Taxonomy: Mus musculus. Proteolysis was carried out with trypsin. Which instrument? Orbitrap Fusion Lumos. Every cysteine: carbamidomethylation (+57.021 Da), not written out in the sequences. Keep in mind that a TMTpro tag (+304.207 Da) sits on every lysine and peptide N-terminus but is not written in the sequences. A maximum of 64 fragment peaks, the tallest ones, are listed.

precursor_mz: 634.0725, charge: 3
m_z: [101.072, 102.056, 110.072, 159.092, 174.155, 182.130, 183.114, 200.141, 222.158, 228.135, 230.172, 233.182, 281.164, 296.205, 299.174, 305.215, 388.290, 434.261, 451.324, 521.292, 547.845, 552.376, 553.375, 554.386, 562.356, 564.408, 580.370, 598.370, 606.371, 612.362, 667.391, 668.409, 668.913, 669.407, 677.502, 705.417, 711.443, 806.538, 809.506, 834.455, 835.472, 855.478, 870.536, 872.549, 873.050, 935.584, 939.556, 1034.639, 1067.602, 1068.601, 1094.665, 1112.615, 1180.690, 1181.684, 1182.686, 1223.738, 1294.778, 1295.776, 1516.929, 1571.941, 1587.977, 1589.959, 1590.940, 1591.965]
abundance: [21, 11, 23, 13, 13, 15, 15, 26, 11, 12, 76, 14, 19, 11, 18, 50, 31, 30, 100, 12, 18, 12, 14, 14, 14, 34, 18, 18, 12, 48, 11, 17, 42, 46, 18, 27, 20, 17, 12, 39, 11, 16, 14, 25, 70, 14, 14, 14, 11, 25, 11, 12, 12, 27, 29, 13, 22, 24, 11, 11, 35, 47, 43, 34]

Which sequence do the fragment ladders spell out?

The neutral mass is 1899.196 Da for the 3+ precursor at m/z 634.0725.

The y ions, taken from the C-terminus, build up from water plus a proton (19.018):
y1 451.324: +432.306 = K(+304.21)
y2 564.408: +113.084 = L/I
y3 677.502: +113.094 = L/I
y4 806.538: +129.036 = E
y5 935.584: +129.046 = E
y6 1034.639: +99.055 = V
Difference between MH+ and the last y ion: 865.56 = possibly E + K(+304.21), after taking off the terminal +304.21 (order not shown)

b series, N-terminal residue first, counted from a proton (1.007):
b1 434.261: +433.254 = E with the terminal +304.21
b 1094.665: +660.404 = an unassigned stretch

Between the cleavages of b 434.261 and y 1034.639, by the precursor mass: 432.31 = K(+304.21)

Answer: the peptide is EKVEELIK, with calculated mass 1899.186 Da. Caveat: nothing in these steps tells L from I.

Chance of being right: 99%
Ion assignments: 451.324 [y1]; 564.408 [y2]; 677.502 [y3]; 806.538 [y4]; 935.584 [y5]; 1034.639 [y6]; 434.261 [b1]; 1094.665 [b4]; 547.845 [b4++]; 1223.738 [b5]; 612.362 [b5++]; 668.913 [b6++]; 102.056 [imm. E]; 305.215 [cleaved tag]